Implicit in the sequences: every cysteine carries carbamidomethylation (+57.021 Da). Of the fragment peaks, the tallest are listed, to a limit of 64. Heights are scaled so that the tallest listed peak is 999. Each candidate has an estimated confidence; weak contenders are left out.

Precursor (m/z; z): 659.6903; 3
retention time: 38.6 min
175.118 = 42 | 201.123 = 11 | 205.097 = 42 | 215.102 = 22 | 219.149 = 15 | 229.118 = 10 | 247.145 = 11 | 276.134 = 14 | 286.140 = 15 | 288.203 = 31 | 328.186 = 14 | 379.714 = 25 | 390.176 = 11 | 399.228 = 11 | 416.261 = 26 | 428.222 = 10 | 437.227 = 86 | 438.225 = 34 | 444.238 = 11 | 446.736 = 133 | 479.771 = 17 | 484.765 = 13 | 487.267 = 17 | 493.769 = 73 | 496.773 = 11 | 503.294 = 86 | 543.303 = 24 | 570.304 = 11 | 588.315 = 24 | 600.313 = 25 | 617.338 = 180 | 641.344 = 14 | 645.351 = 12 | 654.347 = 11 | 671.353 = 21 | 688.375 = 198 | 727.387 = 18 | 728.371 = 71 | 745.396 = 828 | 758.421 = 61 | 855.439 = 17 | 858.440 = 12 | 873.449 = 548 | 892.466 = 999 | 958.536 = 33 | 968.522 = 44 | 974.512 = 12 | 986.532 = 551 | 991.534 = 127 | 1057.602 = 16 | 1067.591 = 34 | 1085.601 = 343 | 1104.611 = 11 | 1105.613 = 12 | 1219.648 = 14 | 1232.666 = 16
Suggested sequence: KWTATAVDLVFGANSQLR [near certain, 99%]
PTMs: none
Calculated monoisotopic mass: 1976.0480 Da
Precursor mass error: +0.6 ppm
Matched intensity: 99%
Cleavages seen: 13 of 17
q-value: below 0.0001
From protein: Catalase-peroxidase (katG, A0A0D8FQQ1)
Location: 681-698
Ions assigned:
175.118,y1
288.203,y2
416.261,y3
503.294,y4
617.338,y5
688.375,y6
745.396,y7
892.466,y8
446.736,y8++
991.534,y9
1104.611,y10
1219.648,y11
487.267,b4
588.315,b5
758.421,b7
379.714,b7++
873.449,b8
437.227,b8++
986.532,b9
493.769,b9++
1085.601,b10
543.303,b10++
1232.666,b11
645.351,b12++
600.313,y5-NH3
671.353,y6-NH3
727.387,y7-H2O
728.371,y7-NH3
438.225,y8-NH3++
974.512,y9-NH3
570.304,b5-H2O
641.344,b6-H2O
855.439,b8-H2O
428.222,b8-H2O++
968.522,b9-H2O
484.765,b9-H2O++
1067.591,b10-H2O
958.536,a9
1057.602,a10
201.123,internal DL-CO
205.097,internal FG
215.102,internal VD
219.149,internal VF-CO
229.118,internal DL
247.145,internal VF
276.134,internal FGA
286.140,internal AVD
328.186,internal VDL
390.176,internal FGAN
399.228,internal AVDL
1105.613,y10 M+1

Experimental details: Source species: Ferrimicrobium acidiphilum DSM 19497. The peptides come from proteins digested with trypsin. Tandem mass spectra were obtained on Orbitrap Fusion by means of HCD fragmentation.